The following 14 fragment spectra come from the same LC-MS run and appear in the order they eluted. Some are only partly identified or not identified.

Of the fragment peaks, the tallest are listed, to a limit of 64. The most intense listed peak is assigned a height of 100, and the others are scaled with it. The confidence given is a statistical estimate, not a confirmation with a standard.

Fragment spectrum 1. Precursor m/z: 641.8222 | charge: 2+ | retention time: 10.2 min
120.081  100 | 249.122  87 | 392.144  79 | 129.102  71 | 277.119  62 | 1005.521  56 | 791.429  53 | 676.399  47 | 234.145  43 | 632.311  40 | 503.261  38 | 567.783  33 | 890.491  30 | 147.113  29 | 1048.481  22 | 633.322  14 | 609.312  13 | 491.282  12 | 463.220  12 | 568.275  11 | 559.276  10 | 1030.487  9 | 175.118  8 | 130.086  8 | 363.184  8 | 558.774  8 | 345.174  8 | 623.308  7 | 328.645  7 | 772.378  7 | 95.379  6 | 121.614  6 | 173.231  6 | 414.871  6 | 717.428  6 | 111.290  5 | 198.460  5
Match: FEDVDGKKESK at M+1 (firm, 99%)
Calculated mass: 1280.6248 Da
Neutral mass: 1281.630 Da (M+1 peak)
Interpreted peaks: 120.08 imm. F; 129.10 y_1-H2O; 130.09 y_1-NH3; 147.11 y_1; 234.15 y_2; 249.12 a_2; 277.12 b_2; 345.17 y_3-H2O; 363.18 y_3; 392.14 b_3; 491.28 y_4; 503.26 y_9^2; 558.77 y_10-H2O^2; 559.28 y_10-NH3^2; 567.78 y_10^2; 568.28 b_10^2; 632.31 prec-H2O^2; 676.40 y_6; 791.43 y_7; 890.49 y_8; 1005.52 y_9; 1030.49 b_9-H2O; 1048.48 b_9

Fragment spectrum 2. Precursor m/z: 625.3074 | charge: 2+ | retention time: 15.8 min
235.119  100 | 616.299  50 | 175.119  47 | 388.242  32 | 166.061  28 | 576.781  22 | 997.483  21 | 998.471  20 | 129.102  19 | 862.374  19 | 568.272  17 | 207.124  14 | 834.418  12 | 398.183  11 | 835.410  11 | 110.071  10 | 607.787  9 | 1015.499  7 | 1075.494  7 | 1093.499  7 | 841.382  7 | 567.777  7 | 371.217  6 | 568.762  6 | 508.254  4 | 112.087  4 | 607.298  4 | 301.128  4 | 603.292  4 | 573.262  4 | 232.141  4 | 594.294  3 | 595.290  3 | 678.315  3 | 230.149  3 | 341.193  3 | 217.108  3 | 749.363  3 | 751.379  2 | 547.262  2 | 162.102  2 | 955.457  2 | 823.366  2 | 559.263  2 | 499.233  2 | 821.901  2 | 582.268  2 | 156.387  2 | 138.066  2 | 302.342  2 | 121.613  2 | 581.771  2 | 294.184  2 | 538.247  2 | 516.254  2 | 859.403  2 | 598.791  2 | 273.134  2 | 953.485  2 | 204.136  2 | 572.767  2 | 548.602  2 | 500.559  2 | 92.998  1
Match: PHYTTFDGRR (firm, 99%)
Calculated mass: 1248.6000 Da
Neutral mass: 1248.600 Da
Interpreted peaks: 110.07 imm. H; 112.09 imm. R-NH3; 175.12 y_1; 207.12 a_2; 217.11 b_2-H2O; 235.12 b_2; 273.13 internal-HY-CO; 301.13 internal-HY; 371.22 y_3-NH3; 388.24 y_3; 398.18 b_3; 499.23 b_4; 508.25 y_8^2; 538.25 b_9^2; 567.78 y_9-H2O^2; 568.27 y_9-NH3^2; 576.78 y_9^2; 582.27 b_5-H2O; 616.30 prec-H2O^2; 751.38 y_6; 834.42 y_7-H2O; 835.41 y_7-NH3; 862.37 b_7; 997.48 y_8-H2O; 998.47 y_8-NH3; 1015.50 y_8; 1075.49 b_9

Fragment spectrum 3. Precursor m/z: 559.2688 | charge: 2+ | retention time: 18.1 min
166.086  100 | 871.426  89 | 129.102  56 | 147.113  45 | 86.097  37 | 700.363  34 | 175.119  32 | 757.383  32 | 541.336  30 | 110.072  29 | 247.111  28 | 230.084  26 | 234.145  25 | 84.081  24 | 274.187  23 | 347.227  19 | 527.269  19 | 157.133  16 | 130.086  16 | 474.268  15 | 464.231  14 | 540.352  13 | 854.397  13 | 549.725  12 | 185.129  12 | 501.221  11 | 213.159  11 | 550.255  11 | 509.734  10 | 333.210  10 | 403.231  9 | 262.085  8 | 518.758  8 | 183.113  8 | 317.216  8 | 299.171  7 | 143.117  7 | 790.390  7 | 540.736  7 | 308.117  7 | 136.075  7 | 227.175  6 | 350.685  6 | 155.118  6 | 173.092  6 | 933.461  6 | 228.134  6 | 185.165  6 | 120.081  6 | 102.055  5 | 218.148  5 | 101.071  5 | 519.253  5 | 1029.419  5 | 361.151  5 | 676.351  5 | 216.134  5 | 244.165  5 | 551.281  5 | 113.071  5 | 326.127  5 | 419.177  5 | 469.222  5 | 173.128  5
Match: GMHNLDDSVK at M+2 (fair, 80%); alternatively another sequence or form (speculative, 20%)
Neutral mass: 1116.523 Da (M+2 peak)
Interpreted peaks: 84.08 imm. K-NH3; 86.10 imm. L/I; 110.07 imm. H; 129.10 y_1-H2O; 130.09 y_1-NH3; 147.11 y_1; 308.12 b_3-H2O; 326.13 b_3; 333.21 y_3; 464.23 y_8^2; 676.35 y_6; 790.39 y_7

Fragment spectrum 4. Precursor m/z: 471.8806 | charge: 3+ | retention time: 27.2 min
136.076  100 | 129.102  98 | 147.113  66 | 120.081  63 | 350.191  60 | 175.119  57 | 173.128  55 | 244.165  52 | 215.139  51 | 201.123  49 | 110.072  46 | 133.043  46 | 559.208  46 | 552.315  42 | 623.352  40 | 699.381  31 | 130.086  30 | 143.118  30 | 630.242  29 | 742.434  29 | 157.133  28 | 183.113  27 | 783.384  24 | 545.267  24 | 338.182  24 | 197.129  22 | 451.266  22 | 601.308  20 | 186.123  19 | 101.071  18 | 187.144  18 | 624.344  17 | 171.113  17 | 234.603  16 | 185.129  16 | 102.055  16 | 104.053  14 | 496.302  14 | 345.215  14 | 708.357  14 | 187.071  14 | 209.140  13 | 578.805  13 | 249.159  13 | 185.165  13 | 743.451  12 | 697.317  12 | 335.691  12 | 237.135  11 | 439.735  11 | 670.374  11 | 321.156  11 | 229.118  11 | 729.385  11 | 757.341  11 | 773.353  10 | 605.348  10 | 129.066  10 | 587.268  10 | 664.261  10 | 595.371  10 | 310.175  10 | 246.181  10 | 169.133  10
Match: HGFC[Carbamidomethyl]GAC[Carbamidomethyl]ATIYR at M+1 (firm, 99%)
Calculated mass: 1411.6125 Da
Neutral mass: 1412.620 Da (M+1 peak)
Interpreted peaks: 110.07 imm. H; 120.08 imm. F; 133.04 imm. C(cam); 136.08 imm. Y; 175.12 y_1; 321.16 y_2-NH3; 338.18 y_2; 451.27 y_3; 552.32 y_4; 559.21 b_5; 623.35 y_5; 630.24 b_6; 783.38 y_6

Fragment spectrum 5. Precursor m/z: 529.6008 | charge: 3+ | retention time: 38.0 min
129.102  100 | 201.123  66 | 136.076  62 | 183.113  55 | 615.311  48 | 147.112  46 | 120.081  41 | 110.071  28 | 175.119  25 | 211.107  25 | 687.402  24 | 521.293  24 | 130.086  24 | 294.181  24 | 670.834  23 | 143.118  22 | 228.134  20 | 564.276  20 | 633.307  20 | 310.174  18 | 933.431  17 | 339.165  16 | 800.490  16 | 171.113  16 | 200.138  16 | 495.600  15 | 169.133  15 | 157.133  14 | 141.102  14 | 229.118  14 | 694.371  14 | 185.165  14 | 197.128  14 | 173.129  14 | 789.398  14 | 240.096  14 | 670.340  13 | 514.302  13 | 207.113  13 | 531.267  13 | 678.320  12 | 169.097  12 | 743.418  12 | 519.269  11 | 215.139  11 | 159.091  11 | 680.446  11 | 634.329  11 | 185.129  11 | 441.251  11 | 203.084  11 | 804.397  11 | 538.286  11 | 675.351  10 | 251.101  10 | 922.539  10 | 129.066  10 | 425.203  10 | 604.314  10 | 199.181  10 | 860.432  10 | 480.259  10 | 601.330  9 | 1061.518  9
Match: EVQPAKEEAYFFK at M+1 (firm, 99%)
Calculated mass: 1584.7824 Da
Neutral mass: 1585.781 Da (M+1 peak)
Interpreted peaks: 120.08 imm. F; 129.10 y_1-H2O; 130.09 y_1-NH3; 136.08 imm. Y; 141.10 internal-PA-CO; 147.11 y_1; 169.10 internal-PA; 200.14 internal-AK; 201.12 a_2; 211.11 b_2-H2O; 228.13 internal-VQ; 229.12 b_2; 294.18 y_2; 339.17 b_3-H2O; 441.25 y_3; 531.27 y_8^2; 564.28 b_10-H2O^2; 604.31 y_4; 615.31 y_10^2; 670.34 y_11-H2O^2; 670.83 y_11-NH3^2; 675.35 y_5; 804.40 y_6; 933.43 y_7; 1061.52 y_8

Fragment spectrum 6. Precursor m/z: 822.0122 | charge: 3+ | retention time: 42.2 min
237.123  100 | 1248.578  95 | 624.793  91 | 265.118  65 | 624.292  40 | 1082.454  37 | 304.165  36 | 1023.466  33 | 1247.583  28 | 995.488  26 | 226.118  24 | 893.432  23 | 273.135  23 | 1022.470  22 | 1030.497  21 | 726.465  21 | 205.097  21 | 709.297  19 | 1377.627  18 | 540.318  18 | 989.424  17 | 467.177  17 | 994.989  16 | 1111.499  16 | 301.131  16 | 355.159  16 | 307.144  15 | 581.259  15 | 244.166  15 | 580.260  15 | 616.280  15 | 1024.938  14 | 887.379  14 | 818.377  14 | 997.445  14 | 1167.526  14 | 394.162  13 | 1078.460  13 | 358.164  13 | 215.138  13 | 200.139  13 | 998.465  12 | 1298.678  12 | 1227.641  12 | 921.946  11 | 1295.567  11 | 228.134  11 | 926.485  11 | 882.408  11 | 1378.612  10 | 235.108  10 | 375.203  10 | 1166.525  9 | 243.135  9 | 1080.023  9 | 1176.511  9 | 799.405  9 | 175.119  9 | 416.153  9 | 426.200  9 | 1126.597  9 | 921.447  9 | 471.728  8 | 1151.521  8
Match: NWDAGFGLSGASSNPC[Carbamidomethyl]SETYHGK with a sodium ion in place of a proton (+21.982 Da) (unlocalised) (tentative, 40%); alternatively another sequence or form (tentative, 60%)
Neutral mass: 2463.015 Da
Interpreted peaks: 273.14 a_2; 301.13 b_2; 416.15 b_3; 887.38 y_17^2; 989.42 y_19^2; 1024.94 y_20^2; 1082.45 y_21^2

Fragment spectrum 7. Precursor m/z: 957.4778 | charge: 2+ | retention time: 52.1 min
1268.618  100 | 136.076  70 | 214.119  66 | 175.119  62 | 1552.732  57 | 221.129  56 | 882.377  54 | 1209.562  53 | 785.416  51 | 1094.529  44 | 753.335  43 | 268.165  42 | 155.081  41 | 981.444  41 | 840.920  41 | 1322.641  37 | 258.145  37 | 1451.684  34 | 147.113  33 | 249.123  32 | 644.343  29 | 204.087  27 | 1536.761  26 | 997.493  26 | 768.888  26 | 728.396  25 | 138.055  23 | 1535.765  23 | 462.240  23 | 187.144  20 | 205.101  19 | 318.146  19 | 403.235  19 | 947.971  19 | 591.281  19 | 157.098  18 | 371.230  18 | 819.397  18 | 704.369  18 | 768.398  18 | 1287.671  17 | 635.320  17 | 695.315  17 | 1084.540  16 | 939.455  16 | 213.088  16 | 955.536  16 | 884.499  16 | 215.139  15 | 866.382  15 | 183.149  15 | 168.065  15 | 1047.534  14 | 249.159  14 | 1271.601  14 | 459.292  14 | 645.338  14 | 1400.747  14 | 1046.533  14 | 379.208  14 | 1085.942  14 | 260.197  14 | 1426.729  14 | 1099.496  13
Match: VNYPGLPSSPYYDLAQK at M+2 (good, 85%); alternatively another sequence or form (speculative, 15%)
Calculated mass: 1910.9414 Da
Neutral mass: 1912.941 Da (M+2 peak)
Interpreted peaks: 136.08 imm. Y; 147.11 y_1; 214.12 b_2; 258.15 y_2-NH3; 268.17 internal-PGL; 318.15 internal-YPG; 459.29 y_4; 644.34 b_6; 768.40 y_14^2; 840.92 y_15-H2O^2; 947.97 prec-NH3^2; 997.49 y_8; 1084.54 y_9; 1268.62 y_11; 1535.77 y_14; 1536.76 y_14 isotope

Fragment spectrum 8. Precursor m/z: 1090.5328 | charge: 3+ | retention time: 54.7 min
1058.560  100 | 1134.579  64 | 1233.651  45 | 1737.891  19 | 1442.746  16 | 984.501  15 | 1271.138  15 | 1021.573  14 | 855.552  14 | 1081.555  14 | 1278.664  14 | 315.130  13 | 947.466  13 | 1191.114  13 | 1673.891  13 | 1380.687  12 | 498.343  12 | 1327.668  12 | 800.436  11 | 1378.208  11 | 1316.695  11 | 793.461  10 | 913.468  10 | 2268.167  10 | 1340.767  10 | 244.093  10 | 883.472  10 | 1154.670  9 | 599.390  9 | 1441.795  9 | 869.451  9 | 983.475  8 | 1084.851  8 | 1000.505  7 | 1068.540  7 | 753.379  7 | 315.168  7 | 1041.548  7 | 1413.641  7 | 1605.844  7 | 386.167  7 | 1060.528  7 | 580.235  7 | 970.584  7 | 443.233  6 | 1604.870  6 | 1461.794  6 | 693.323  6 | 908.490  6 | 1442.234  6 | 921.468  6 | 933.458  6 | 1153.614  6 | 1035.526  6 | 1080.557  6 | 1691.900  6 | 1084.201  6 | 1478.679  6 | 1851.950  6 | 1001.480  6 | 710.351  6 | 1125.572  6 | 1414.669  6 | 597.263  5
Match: QDAAGATLC[Carbamidomethyl]IPTAFC[Carbamidomethyl]SYTGEALDQKTPLLR at M+1 (firm, 99%)
Calculated mass: 3267.5904 Da
Neutral mass: 3268.577 Da (M+1 peak)
Interpreted peaks: 244.09 b_2; 315.13 b_3; 386.17 b_4; 498.34 y_4; 597.26 b_7-H2O; 599.39 y_5; 710.35 b_8-H2O; 855.55 y_7; 970.58 y_8; 983.48 b_10-H2O; 1001.48 b_10; 1035.53 y_18^2; 1084.20 prec-H2O^3; 1125.57 y_20-H2O^2; 1134.58 y_20^2; 1154.67 y_10; 1191.11 y_21^2; 1271.14 y_22^2; 1327.67 y_23^2; 1340.77 y_12; 1378.21 y_24^2; 1441.80 y_13; 1442.23 y_26^2; 1442.75 y_26^2 isotope; 1604.87 y_14; 1673.89 y_15-H2O; 1691.90 y_15; 1851.95 y_16; 2268.17 y_20

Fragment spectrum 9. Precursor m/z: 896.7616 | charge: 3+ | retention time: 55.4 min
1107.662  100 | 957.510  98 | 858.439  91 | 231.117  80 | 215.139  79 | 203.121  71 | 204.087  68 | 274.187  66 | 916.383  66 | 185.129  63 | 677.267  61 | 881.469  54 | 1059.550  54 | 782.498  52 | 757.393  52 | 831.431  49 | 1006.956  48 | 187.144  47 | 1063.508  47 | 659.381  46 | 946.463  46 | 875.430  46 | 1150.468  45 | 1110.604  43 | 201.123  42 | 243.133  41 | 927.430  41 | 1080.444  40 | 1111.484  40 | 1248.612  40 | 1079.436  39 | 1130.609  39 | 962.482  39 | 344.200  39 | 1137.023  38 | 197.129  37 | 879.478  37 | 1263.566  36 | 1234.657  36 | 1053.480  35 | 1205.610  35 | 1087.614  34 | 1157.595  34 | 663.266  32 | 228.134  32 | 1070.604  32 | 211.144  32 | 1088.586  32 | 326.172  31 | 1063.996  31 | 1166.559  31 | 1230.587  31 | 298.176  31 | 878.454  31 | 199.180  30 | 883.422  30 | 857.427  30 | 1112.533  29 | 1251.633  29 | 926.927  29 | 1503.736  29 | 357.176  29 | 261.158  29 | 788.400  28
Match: MVLAFLC[Carbamidomethyl]SAYDEEVLDAEKNDVR at M+1 (firm, 99%)
Calculated mass: 2686.2619 Da
Neutral mass: 2687.263 Da (M+1 peak)
Interpreted peaks: 203.12 a_2; 231.12 b_2; 274.19 y_2; 344.20 b_3; 831.43 y_7; 883.42 y_15^2; 926.93 y_16^2; 927.43 y_16^2 isotope; 946.46 y_8; 1006.96 y_17^2; 1059.55 y_9; 1063.51 y_18^2; 1137.02 y_19^2

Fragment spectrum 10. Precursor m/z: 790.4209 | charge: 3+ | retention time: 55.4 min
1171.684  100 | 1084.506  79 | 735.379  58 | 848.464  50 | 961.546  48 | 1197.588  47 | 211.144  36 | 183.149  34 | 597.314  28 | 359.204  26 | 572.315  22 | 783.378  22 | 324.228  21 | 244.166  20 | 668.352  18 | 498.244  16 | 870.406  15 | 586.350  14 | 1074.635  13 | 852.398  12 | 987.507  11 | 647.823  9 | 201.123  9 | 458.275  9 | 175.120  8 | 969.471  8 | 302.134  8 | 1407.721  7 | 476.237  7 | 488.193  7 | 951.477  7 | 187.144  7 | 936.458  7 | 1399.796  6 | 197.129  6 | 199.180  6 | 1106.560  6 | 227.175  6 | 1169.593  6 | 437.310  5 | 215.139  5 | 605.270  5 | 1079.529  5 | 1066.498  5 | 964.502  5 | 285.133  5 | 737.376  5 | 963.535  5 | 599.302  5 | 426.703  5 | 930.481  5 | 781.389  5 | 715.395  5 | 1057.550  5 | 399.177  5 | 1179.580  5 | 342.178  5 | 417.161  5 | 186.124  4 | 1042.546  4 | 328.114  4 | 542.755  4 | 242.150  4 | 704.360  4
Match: LPDDVVEKLEELGSQESAALPK at M+2 (fair, 70%); alternatively another sequence or form (speculative, 30%)
Neutral mass: 2368.241 Da (M+2 peak)
Interpreted peaks: 183.15 a_2; 211.14 b_2; 244.17 y_2; 586.35 y_6; 715.40 y_7; 930.48 y_9; 987.51 y_10

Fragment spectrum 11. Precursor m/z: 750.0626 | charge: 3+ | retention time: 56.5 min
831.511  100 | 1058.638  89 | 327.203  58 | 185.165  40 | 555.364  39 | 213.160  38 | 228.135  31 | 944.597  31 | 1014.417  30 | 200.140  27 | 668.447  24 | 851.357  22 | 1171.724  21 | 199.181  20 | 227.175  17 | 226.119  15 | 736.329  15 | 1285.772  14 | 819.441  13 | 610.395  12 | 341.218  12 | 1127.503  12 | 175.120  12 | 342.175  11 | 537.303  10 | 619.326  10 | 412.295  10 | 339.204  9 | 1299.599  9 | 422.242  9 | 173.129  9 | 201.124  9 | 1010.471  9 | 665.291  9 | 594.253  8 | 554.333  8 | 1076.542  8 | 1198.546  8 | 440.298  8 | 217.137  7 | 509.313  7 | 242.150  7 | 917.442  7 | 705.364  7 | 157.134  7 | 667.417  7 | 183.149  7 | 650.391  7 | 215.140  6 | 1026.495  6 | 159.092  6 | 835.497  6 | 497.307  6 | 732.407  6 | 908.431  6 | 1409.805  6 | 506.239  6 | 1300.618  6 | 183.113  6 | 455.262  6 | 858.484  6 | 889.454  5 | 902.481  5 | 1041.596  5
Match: SISKDTLLEAIEQSLIQAC[Carbamidomethyl]K at M+1 (fair, 65%); alternatively SISKDTLLEAIEQ[Deamidated]SLIQAC[Carbamidomethyl]K (speculative, 15%); alternatively another sequence or form (speculative, 20%)
Neutral mass: 2247.166 Da (M+1 peak)
Interpreted peaks, assuming the first: 173.13 a_2; 183.11 b_2-H2O; 201.12 b_2; 506.24 y_4; 619.33 y_5; 732.41 y_6; 819.44 y_7; 1076.54 y_9

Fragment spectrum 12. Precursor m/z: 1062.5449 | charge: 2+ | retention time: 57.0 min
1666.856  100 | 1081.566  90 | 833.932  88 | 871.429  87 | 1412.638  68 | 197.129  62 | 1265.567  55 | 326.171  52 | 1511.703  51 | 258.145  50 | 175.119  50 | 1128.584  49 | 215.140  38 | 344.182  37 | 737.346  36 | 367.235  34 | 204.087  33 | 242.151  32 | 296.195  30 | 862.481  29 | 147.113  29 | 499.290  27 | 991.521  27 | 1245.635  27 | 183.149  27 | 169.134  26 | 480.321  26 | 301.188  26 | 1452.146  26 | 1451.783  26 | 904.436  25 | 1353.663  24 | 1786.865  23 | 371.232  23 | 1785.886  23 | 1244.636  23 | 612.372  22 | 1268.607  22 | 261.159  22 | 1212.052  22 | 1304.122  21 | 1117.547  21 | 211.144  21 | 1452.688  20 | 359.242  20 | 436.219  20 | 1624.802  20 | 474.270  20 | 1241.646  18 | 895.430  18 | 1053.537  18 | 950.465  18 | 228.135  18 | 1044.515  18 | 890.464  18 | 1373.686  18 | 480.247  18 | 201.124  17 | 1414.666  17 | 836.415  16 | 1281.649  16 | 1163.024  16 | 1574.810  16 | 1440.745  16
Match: SGILQIVFGEENVGAEGFEK at M+1 (firm, 99%)
Calculated mass: 2122.0582 Da
Neutral mass: 2123.075 Da (M+1 peak)
Interpreted peaks: 147.11 y_1; 228.14 internal-VGA; 258.15 b_3; 371.23 b_4; 480.25 y_4; 499.29 b_5; 612.37 b_6; 737.35 y_7; 836.42 y_8; 950.47 y_9; 1053.54 prec-NH3^2; 1265.57 y_12; 1412.64 y_13; 1511.70 y_14; 1624.80 y_15

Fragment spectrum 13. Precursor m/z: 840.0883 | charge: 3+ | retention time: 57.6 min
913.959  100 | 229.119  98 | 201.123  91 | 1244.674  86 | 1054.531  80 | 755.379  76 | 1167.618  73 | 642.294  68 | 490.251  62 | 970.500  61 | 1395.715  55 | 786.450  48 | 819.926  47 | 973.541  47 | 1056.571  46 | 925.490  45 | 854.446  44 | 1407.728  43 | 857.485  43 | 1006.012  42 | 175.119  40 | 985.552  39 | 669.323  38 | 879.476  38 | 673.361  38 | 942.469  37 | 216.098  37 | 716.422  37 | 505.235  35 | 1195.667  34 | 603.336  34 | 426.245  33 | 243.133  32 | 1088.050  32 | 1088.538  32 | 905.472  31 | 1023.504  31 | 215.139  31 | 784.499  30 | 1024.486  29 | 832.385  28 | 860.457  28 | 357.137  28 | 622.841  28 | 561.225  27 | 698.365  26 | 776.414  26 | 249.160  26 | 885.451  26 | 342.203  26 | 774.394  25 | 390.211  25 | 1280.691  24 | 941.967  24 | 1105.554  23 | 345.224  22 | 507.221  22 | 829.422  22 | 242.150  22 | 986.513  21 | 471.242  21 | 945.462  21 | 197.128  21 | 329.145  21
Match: GATNYAIGMSGVDIIEAVLHDTNR at M+1 (firm, 99%)
Calculated mass: 2516.2329 Da
Neutral mass: 2517.243 Da (M+1 peak)
Interpreted peaks: 175.12 y_1; 242.15 internal-AIG; 342.20 internal-DII; 390.21 y_3; 471.24 internal-DIIE; 505.24 y_4; 507.22 b_5; 561.23 b_6-NH3; 642.29 y_5; 698.37 y_12^2; 755.38 y_6; 776.41 y_14^2; 819.93 y_15^2; 854.45 y_7; 885.45 y_16^2; 913.96 y_17^2; 925.49 y_8; 970.50 y_18^2; 1006.01 y_19^2; 1054.53 y_9; 1167.62 y_10; 1280.69 y_11; 1395.72 y_12

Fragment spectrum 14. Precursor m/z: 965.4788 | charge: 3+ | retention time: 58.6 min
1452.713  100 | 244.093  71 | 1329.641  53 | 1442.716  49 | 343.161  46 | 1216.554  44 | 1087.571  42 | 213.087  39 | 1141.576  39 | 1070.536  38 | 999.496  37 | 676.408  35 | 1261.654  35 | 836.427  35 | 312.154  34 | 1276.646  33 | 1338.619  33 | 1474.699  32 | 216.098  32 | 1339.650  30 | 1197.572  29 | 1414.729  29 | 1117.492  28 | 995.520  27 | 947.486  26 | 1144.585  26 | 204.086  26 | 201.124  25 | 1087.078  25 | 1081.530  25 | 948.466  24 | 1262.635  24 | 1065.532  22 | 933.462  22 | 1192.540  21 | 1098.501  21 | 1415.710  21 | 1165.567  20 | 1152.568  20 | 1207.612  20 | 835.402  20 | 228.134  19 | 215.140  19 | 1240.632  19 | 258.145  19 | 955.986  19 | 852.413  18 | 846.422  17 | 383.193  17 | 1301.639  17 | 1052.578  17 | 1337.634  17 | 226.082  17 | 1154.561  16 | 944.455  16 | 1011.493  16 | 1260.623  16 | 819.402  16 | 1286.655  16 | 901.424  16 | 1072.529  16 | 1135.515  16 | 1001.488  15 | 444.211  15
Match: NEVTYDPYLVLIPDVAAYC[Carbamidomethyl]PAYVVK and a sodium ion in place of a proton (+21.982 Da), position not fixed by the fragments (good, 90%)
Neutral mass: 2893.415 Da
Interpreted peaks: 201.12 internal-VT; 213.09 internal-PD; 216.10 a_2; 226.08 b_2-H2O; 244.09 b_2; 312.15 internal-PDV; 343.16 b_3; 383.19 internal-PDVA; 444.21 b_4; 676.41 y_6; 819.40 y_7-NH3; 836.43 y_7; 999.50 y_8; 1070.54 y_9; 1117.49 b_9; 1141.58 y_10; 1144.59 y_20^2; 1216.55 b_10; 1240.63 y_11; 1276.65 y_22^2; 1301.64 a_11; 1329.64 b_11; 1414.73 a_12; 1442.72 b_12; 1452.71 y_13

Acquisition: Cleavage enzyme: trypsin.